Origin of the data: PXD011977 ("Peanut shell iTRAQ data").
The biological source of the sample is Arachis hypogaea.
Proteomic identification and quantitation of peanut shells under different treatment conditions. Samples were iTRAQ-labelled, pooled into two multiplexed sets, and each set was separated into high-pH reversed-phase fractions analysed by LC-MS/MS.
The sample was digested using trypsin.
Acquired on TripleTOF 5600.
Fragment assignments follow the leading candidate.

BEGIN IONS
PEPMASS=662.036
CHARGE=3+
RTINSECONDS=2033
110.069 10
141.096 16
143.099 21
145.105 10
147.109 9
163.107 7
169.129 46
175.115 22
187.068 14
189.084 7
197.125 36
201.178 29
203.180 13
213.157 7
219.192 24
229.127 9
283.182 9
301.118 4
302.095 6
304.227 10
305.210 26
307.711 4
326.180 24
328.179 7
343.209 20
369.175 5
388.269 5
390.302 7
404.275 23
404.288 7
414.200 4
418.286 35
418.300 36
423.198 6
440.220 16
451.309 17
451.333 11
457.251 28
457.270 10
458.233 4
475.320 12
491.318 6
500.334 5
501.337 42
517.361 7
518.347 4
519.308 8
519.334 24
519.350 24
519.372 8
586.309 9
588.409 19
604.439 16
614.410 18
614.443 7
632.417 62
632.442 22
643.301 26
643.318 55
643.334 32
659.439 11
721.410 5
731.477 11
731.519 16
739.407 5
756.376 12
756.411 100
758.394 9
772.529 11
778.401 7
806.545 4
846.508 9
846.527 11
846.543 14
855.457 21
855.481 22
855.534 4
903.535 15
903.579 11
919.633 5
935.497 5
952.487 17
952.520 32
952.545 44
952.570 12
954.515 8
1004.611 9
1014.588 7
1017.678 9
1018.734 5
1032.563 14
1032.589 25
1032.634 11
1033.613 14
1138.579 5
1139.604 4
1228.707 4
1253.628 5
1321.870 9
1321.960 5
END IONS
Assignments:
- 343.21: y3 +PAR
- 457.25: y4 +N
- 229.13: y4^2
- 643.32: y6 +GE
- 756.41: y7 +L
- 855.46: y8 +V
- 952.52: y9 +P
- 1138.58: y11 +GE
- 1253.63: y12 +D
- 418.30: b1 +[+304.2054]-L
- 519.35: b2 +T
- 632.42: b3 +L
- 846.53: b5 +VD
- 903.54: b6 +G
- 1032.59: b7 +E
- 1228.71: b9 +PV
- 326.18: y3-NH3
- 440.22: y4-NH3
- 935.50: y9-NH3
- 501.34: b2-H2O
- 614.41: b3-H2O
- 1014.59: b7-H2O
- 390.30: a1
- 604.44: a3
- 414.20: internal LGEN
Suggested sequence: [+304.2054]-LTLVDGEPVLGENPAR 99%
Chemical formula: C80[13C]7H146N23[15N]O28 | Calculated monoisotopic mass: 1983.0944 Da | Matched intensity: 38% | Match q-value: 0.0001 | Measured neutral mass: 1983.086 Da | Order not shown by the fragments: G11-E12, P14-R16